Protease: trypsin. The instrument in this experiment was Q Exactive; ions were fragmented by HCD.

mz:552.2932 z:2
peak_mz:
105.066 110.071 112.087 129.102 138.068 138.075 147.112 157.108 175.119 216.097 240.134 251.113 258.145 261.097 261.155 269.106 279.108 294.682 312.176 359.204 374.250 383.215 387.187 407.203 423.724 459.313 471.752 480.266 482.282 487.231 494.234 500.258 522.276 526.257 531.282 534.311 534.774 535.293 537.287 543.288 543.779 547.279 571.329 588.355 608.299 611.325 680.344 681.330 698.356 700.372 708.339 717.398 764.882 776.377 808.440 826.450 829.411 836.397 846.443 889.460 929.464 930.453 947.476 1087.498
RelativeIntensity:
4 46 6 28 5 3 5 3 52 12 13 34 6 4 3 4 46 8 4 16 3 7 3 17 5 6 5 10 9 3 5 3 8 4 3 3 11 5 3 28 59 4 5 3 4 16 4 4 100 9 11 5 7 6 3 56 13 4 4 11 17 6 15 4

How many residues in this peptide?
It contains 9 residues.

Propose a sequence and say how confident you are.
GSLEEEKRR
Assignment confidence: 0.99
Alternative assignments: -

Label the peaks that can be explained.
{"Imm-R-NH3": 112.087, "y1-H2O": 157.108, "y1": 175.119, "b3-H2O": 240.134, "b3": 258.145, "y4²⁺": 294.682, "y5²⁺": 359.204, "b4": 387.187, "y6²⁺": 423.724, "y3": 459.313, "y7-NH3²⁺": 471.752, "y7²⁺": 480.266, "precursor-H2O²⁺": 543.288, "precursor-NH3²⁺": 543.779, "y4-NH3": 571.329, "y4": 588.355, "y5-NH3": 700.372, "y5": 717.398, "y6-NH3": 829.411, "y6": 846.443, "b8": 929.464}

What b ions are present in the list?
b3, b4 and b8.

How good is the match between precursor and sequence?
theoretical_mz=552.2938; error=-1.1 ppm.

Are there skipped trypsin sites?
The sequence shows 2: after K7 and R8.

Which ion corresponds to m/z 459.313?
The peak at m/z 459.313 is the ion y3, which here means the last 3 residues (KRR), charge 1+.